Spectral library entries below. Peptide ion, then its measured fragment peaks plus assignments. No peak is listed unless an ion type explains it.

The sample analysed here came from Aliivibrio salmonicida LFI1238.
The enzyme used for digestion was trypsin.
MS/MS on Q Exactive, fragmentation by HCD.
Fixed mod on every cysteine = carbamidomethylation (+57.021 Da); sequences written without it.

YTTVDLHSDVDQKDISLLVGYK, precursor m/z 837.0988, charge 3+
173.129=31 "internal TV-CO"
201.123=29 "internal TV"
225.098=9 "internal HS"
237.123=80 "a2"
247.108=51 "b2-H2O"
251.150=13 "internal LH"
265.118=37 "b2"
298.140=13 "internal TVD-H2O"
310.176=26 "y2"
314.208=11 "internal ISL"
316.150=29 "internal TVD"
340.125=12 "internal HSD"
348.155=58 "b3-H2O"
366.180=13 "internal DLH"
367.198=100 "y3"
429.235=10 "internal TVDL"
453.209=10 "internal DLHS"
466.266=55 "y4"
568.341=11 "y10^2+"
579.350=27 "y5"
623.364=26 "y11-H2O^2+"
623.861=29 "y11-NH3^2+"
692.435=18 "y6"
779.466=54 "y7"
892.550=38 "y8"
908.976=27 "y16^2+"
909.478=35 "y16^2+ isotope"
965.521=12 "y17^2+"
966.022=17 "y17^2+ isotope"
1007.578=65 "y9"
1023.032=20 "y18^2+"
1023.534=29 "y18^2+ isotope"
1032.464=12 "b9"
1072.564=12 "y19^2+"
1123.088=17 "y20^2+"
1123.590=28 "y20^2+ isotope"
1135.671=17 "y10"
1246.561=22 "b11"
1263.736=11 "y11"
1374.622=10 "b12"
1378.758=11 "y12"
1679.882=15 "y15"
ID confidence: 99%